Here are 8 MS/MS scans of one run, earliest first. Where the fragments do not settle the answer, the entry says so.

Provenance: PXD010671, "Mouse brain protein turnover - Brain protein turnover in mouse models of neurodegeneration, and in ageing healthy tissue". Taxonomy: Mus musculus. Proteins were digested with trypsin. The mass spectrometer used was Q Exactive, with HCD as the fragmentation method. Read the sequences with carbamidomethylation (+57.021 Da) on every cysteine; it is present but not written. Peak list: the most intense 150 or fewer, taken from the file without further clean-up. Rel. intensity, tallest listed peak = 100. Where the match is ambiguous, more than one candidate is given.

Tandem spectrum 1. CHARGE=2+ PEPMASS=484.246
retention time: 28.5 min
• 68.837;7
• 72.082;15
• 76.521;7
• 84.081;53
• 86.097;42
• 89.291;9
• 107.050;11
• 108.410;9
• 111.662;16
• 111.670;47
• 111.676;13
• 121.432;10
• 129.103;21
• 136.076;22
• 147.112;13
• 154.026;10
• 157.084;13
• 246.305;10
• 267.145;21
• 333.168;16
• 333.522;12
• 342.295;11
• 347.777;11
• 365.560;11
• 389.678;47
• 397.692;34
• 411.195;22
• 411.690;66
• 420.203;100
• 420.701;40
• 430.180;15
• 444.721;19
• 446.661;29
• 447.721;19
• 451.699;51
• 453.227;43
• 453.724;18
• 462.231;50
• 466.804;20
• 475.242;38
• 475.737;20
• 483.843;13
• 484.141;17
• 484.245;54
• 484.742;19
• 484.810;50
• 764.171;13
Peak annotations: nothing assigned
Top hit: none found
Measured neutral mass: 966.477 Da

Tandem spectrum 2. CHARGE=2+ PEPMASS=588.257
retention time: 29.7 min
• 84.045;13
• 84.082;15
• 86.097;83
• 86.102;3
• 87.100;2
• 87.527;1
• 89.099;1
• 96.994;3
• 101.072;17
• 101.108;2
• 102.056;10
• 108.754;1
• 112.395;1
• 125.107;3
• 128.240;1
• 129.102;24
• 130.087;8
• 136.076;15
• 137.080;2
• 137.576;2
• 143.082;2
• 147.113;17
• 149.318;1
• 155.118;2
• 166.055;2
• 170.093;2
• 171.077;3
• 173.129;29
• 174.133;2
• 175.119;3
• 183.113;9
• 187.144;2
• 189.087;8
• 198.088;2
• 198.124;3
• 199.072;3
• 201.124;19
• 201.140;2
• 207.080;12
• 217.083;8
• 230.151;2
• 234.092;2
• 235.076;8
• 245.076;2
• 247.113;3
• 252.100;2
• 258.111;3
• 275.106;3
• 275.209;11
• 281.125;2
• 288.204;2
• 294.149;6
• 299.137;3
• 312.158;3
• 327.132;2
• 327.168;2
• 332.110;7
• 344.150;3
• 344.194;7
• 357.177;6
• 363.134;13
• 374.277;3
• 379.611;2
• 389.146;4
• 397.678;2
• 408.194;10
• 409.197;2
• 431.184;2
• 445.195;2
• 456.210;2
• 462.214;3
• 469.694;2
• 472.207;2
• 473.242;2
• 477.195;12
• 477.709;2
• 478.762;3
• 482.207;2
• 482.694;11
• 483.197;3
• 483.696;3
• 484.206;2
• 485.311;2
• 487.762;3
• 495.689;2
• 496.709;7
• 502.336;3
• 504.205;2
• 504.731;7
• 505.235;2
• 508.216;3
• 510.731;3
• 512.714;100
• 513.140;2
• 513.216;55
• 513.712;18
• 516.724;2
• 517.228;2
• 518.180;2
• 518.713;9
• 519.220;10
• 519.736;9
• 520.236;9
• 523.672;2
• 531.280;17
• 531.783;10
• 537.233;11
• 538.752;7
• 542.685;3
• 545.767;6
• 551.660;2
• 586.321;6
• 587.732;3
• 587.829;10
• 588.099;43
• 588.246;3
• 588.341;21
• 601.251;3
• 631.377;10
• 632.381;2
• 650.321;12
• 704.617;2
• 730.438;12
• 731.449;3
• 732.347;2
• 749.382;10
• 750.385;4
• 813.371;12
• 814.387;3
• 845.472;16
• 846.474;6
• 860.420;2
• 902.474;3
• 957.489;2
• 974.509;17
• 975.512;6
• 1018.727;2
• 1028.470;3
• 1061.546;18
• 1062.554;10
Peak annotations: y1 147.113, y2 294.149, y3 408.194, y4 537.233, y5 650.321, y6 813.371, y8 1028.470, b2 235.076, b3 363.134, y1-H2O 129.102, y1-NH3 130.087, y2-CH4SO 230.151, y3-CH4SO 344.194, y4-H2O 519.220, y5-CH4SO 586.321, y6-CH4SO 749.382, y7-H2O++ 462.214, b2-CH4SO 171.077, b3-CH4SO 299.137, a2 207.080, internal-LEN 357.177, imm E-H2O 84.045, imm K-NH3 84.082, imm L/I 86.097, imm Q 101.072, imm K 101.108, imm E 102.056, imm Y 136.076, imm L/I M+1 87.100, imm Y M+1 137.080, y3 M+1 409.197, y6-CH4SO M+1 750.385
Top hit: M(+15.99)SQYLENM(+15.99)K, probability 0.99
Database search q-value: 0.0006
Species: Mus musculus
Measured neutral mass: 1174.499 Da
Order not fixed by the main ion series: none
Probable second peptide in the scan: LSEDVEQVKK (2+, m/z 587.82): b2 201.124, y2 275.209, y3 374.277, b4 445.195, y4 502.336, y5 631.377, y7 845.472, y9 1061.546

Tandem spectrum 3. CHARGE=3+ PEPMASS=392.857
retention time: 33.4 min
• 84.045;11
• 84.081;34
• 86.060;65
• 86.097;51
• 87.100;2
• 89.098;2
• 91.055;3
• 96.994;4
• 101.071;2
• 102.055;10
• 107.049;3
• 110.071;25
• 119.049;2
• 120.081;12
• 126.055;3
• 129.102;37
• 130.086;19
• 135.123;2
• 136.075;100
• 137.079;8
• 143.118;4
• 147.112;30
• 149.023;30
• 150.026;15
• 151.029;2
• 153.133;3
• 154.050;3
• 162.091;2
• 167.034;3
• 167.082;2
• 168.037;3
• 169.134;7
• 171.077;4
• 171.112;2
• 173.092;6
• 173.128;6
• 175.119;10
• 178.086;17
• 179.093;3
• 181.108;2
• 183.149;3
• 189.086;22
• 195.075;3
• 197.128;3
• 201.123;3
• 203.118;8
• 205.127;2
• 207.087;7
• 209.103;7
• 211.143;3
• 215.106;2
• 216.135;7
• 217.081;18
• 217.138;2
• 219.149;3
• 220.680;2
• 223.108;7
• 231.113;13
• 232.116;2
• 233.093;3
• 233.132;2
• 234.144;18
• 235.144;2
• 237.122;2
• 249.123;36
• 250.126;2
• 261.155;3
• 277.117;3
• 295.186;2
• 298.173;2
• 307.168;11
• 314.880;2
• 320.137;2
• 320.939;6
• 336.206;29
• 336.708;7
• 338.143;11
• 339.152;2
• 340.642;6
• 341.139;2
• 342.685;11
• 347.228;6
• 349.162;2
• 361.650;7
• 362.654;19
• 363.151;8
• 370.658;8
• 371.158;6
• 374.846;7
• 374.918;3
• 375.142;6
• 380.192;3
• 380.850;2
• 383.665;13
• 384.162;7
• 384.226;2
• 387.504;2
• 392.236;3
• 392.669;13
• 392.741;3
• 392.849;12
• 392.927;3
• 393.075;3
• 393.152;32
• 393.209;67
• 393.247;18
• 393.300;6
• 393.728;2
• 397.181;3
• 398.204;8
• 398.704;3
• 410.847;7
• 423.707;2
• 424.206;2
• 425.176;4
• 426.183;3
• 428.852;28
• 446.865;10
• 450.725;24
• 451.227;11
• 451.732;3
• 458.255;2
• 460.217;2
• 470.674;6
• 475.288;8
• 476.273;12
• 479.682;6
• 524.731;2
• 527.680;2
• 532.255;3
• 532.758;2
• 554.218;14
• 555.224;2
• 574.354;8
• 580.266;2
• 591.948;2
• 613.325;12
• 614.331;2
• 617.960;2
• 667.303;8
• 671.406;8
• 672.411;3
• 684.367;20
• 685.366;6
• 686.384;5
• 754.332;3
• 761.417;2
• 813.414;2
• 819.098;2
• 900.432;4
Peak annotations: y1 147.112, y2 261.155, y5 684.367, y5++ 342.685, y7++ 450.725, b2 277.117, y1-H2O 129.102, y1-NH3 130.086, a1 102.055, a2 249.123, imm E-H2O 84.045, imm K-NH3 84.081, imm L/I 86.097, imm F 120.081, imm Y 136.075, imm L/I M+1 87.100, imm Y M+1 137.079, a2 M+1 250.126, y7++ M+1 451.227, y7++ M+2 451.732, y5 M+1 685.366
Top hit: EFTDYLFNK, probability 0.75
Measured neutral mass: 1175.549 Da

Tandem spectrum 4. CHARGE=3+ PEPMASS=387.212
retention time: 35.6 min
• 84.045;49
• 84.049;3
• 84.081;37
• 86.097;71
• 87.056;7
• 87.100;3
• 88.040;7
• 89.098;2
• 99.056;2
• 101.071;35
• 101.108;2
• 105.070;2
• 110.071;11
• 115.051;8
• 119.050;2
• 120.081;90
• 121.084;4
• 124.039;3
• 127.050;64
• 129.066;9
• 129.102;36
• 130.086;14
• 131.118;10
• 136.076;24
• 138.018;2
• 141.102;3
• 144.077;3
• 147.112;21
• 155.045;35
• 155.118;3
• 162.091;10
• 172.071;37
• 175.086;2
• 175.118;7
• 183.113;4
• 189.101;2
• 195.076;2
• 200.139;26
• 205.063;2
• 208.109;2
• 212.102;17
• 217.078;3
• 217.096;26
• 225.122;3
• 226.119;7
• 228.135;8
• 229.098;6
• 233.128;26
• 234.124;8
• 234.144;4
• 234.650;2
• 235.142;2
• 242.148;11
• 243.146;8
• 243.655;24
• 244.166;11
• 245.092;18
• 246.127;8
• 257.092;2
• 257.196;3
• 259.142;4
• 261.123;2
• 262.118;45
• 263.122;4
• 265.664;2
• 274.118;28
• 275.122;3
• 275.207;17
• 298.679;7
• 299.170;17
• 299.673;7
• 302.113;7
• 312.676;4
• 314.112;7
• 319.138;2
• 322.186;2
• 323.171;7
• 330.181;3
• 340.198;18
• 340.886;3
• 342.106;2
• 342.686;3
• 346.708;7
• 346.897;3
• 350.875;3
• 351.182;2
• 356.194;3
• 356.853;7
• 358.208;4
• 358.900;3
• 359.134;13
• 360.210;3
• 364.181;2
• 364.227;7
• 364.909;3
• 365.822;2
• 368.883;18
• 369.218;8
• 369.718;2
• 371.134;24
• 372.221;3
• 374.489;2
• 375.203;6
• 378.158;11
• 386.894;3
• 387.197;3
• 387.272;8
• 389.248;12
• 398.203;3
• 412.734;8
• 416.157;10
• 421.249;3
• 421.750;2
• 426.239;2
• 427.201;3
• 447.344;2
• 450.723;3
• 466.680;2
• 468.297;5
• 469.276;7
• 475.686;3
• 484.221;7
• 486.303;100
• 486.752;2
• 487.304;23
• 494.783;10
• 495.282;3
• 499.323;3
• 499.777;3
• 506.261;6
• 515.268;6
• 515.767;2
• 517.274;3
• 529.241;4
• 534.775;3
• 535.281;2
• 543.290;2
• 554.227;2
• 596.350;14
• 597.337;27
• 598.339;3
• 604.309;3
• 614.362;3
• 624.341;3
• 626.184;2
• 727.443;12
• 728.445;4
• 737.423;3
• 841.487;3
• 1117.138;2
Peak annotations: y1 147.112, y2 275.207, y3 389.248, y4 486.303, y4++ 243.655, y5 614.362, y6 727.443, y6++ 364.227, y7 841.487, y7++ 421.249, y8++ 494.783, b2 172.071, b3 319.138, y1-H2O 129.102, y1-NH3 130.086, y2-H2O 257.196, y3-NH3 372.221, y4-NH3 469.276, y4-NH3++ 235.142, y5-NH3 597.337, y5-NH3++ 299.170, y7-NH3++ 412.734, y9-NH3++ 543.290, b2-NH3 155.045, b3-NH3 302.113, b4-NH3 416.157, b5-NH3 529.241, a2 144.077, internal-PNK 340.198, internal-NIQ 356.194, internal-FNI 375.203, imm Q-NH3 84.045, imm K-NH3 84.081, imm L/I 86.097, imm N 87.056, imm Q 101.071, imm K 101.108, imm F 120.081, imm L/I M+1 87.100, imm F M+1 121.084, y5-NH3++ M+1 299.673, y7++ M+1 421.750, y4 M+1 487.304, y8++ M+1 495.282, y5-NH3 M+1 598.339, y6 M+1 728.445
Top hit: GNFNIQPNKK, probability 0.99
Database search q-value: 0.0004
Species: Mus musculus
Measured neutral mass: 1158.614 Da
Order not fixed by the main ion series: G1-N2

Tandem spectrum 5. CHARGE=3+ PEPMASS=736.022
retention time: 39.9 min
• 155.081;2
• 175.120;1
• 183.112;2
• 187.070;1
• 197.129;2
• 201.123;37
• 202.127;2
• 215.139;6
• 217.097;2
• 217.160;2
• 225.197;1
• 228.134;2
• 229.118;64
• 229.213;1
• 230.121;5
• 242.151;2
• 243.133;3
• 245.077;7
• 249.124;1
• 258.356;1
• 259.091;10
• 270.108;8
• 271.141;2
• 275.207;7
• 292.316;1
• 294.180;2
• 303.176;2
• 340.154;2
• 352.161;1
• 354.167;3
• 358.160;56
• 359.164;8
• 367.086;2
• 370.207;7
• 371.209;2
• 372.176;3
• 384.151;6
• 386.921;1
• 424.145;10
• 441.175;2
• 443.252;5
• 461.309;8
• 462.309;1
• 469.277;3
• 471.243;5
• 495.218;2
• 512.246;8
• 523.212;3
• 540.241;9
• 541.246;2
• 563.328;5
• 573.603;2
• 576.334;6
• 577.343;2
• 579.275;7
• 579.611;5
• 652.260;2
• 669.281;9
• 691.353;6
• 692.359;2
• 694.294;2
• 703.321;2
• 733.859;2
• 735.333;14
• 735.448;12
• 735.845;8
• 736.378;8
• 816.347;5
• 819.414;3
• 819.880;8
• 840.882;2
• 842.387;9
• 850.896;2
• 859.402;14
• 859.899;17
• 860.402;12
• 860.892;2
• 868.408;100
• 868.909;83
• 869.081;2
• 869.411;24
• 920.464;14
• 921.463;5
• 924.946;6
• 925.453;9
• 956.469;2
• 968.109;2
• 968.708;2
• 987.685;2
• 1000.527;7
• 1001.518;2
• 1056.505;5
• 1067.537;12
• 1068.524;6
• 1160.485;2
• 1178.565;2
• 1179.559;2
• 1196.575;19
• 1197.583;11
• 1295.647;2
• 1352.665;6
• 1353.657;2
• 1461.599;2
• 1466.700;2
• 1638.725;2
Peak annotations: y2 275.207, y4 461.309, y5 576.334, y6 691.353, y7 819.414, y8 920.464, y9 1067.537, y10 1196.575, y11 1295.647, y12 1352.665, y13 1466.700, y13++ 733.859, y15++ 819.880, y16++ 868.408, y17++ 924.946, b2 229.118, b3 358.160, b4 471.243, y10-H2O 1178.565, y10-NH3 1179.559, y16-H2O++ 859.402, y16-NH3++ 859.899, b3-H2O 340.154, a2 201.123, a4 443.252, internal-PG 155.081, internal-EL-CO 215.139, internal-EL 243.133, internal-FT 249.124, internal-EE 259.091, internal-PGD 270.108, internal-NGV 271.141, internal-EEL-H2O 354.167, internal-EEL 372.176, internal-PGDN 384.151, internal-PGDNG 441.175, internal-PGDNGV 540.241, a2 M+1 202.127, b2 M+1 230.121, b3 M+1 359.164, y4 M+1 462.309, internal-PGDNGV M+1 541.246, y6 M+1 692.359, y16-NH3++ M+1 860.402, y16++ M+1 868.909, y16++ M+2 869.411, y8 M+1 921.463, y17++ M+1 925.453, y10 M+1 1197.583
Top hit: VEELPGDNGVEFTQDDSVKK, probability 0.99
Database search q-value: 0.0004
Species: Mus musculus
Measured neutral mass: 2205.044 Da
Order not fixed by the main ion series: V1-E2, G6-D7, S17-V18

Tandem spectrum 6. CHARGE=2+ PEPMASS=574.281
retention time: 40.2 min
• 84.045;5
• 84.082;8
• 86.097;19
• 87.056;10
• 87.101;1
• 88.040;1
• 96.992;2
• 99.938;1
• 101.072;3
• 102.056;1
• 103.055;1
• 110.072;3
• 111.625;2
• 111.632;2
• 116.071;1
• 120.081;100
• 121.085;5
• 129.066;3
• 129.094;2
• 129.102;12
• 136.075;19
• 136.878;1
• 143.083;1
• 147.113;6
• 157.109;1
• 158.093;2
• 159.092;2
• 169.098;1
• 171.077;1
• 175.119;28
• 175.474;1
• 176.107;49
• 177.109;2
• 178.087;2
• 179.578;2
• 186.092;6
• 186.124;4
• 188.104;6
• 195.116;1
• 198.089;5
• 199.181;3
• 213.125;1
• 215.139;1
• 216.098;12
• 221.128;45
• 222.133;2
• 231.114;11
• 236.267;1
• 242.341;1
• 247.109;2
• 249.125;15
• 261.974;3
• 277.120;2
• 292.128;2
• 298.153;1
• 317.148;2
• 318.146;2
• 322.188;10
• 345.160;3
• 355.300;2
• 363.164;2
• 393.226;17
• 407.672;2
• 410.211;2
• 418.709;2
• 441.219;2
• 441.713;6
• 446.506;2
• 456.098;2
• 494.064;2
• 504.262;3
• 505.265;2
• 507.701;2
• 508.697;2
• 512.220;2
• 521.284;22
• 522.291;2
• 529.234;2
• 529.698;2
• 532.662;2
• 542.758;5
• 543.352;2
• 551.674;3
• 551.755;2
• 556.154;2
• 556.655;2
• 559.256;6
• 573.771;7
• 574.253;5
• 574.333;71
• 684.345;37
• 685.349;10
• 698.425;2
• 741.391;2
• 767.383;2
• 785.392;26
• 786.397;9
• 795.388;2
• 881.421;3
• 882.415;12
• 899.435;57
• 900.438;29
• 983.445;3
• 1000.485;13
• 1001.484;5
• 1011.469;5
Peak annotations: y1 175.119, y2 322.188, y3 393.226, y4 521.284, y5 684.345, y6 785.392, y7 899.435, y8 1000.485, b2 249.125, b3 363.164, y1-H2O 157.109, y1-NH3 158.093, y4-NH3 504.262, y6-H2O 767.383, y7-H2O 881.421, y7-NH3 882.415, y7-H2O++ 441.219, y7-NH3++ 441.713, b2-H2O 231.114, b3-H2O 345.160, a2 221.128, internal-TN-CO 188.104, internal-TN-H2O 198.089, internal-TN 216.098, internal-YQ 292.128, internal-TNT 317.148, imm Q-NH3 84.045, imm N 87.056, imm Q 101.072, imm F 120.081, imm Y 136.075, imm F M+1 121.085, a2 M+1 222.133, y4-NH3 M+1 505.265, y4 M+1 522.291, y5 M+1 685.349, y6 M+1 786.397, y7 M+1 900.438, y8 M+1 1001.484
Top hit: FTNTYQAFR, probability 0.99
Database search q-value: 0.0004
Species: Mus musculus
Measured neutral mass: 1146.547 Da
Order not fixed by the main ion series: none

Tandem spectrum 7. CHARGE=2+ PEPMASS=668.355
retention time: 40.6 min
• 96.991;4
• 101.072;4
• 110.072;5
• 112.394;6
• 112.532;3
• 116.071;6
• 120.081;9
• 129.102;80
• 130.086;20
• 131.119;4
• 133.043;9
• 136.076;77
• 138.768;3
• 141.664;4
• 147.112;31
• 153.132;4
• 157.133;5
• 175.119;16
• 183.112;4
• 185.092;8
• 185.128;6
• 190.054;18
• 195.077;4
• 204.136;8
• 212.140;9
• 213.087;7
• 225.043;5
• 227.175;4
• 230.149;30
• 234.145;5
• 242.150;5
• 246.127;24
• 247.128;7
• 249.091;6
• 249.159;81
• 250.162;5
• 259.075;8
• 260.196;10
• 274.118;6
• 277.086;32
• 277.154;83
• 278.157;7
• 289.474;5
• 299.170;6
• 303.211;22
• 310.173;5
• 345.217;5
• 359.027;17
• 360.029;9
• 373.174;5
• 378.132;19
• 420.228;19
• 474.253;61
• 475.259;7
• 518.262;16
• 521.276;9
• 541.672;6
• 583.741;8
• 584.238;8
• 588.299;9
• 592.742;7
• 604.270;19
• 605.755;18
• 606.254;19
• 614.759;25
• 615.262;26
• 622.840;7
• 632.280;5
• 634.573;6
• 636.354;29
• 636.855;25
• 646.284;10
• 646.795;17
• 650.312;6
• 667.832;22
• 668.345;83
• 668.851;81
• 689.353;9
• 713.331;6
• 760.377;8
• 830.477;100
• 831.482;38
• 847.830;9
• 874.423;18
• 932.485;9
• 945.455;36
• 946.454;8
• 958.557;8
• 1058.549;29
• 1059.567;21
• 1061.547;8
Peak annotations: y1 147.112, y2 260.196, y3 420.228, y4 521.276, y7 830.477, b2 277.086, b3 378.132, y1-H2O 129.102, y1-NH3 130.086, b2-CH4SO 213.087, b2-H2O 259.075, a2 249.091, p-CH4SO++ 636.354, imm C(cam) 133.043, p-CH4SO++ M+1 636.855, y7 M+1 831.482
Top hit: M(+15.99)ETKPVITCLK, probability 0.99
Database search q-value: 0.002
Species: Mus musculus
Measured neutral mass: 1334.695 Da
Order not fixed by the main ion series: M1-E2, P5-I7

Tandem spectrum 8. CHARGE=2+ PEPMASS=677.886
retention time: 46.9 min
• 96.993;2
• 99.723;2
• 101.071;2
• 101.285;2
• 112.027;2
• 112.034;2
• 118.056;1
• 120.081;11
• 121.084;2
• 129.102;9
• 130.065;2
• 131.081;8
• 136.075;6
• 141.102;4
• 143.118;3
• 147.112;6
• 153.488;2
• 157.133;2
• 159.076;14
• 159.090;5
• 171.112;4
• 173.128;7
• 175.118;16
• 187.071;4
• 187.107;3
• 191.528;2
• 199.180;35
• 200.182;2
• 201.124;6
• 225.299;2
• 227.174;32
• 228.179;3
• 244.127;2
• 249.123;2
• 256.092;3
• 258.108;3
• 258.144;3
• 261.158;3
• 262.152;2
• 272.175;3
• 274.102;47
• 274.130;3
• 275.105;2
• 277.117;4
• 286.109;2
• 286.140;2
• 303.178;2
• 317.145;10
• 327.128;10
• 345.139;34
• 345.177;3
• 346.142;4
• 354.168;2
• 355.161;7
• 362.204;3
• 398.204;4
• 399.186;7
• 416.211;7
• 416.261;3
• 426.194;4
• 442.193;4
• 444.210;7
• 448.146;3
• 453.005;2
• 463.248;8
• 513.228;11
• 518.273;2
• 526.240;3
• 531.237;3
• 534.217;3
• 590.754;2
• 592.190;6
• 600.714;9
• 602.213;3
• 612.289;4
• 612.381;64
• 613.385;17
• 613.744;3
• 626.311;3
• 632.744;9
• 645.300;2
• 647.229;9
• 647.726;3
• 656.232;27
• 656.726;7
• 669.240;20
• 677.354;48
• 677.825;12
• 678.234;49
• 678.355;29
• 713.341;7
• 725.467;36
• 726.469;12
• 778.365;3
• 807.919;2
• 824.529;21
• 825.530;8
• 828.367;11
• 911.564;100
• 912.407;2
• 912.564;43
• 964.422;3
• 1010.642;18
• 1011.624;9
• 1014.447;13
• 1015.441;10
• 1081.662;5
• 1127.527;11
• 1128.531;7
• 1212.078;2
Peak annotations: y1 175.118, y2 303.178, y3 416.261, y5 612.381, y6 725.467, y7 824.529, y8 911.564, y9 1010.642, y10 1081.662, b2 159.076, b3 274.102, b4 345.139, b5 444.210, b6 531.237, b3-H2O 256.092, b4-H2O 327.128, b5-H2O 426.194, b6-H2O 513.228, b7-H2O 612.289, a2 131.081, a4 317.145, a5 416.211, internal-AV-CO 143.118, internal-AV 171.112, internal-AD 187.071, internal-VS 187.107, internal-ADA 258.108, internal-AVS 258.144, internal-DAV 286.140, imm Q 101.071, b3 M+1 275.105, b4 M+1 346.142, y5 M+1 613.385, y6 M+1 726.469, y7 M+1 825.530, y8 M+1 912.564
Top hit: SADAVSVIPVLQR, probability 0.99
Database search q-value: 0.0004
Species: Mus musculus
Measured neutral mass: 1353.757 Da
Order not fixed by the main ion series: S1-A2, P9-V10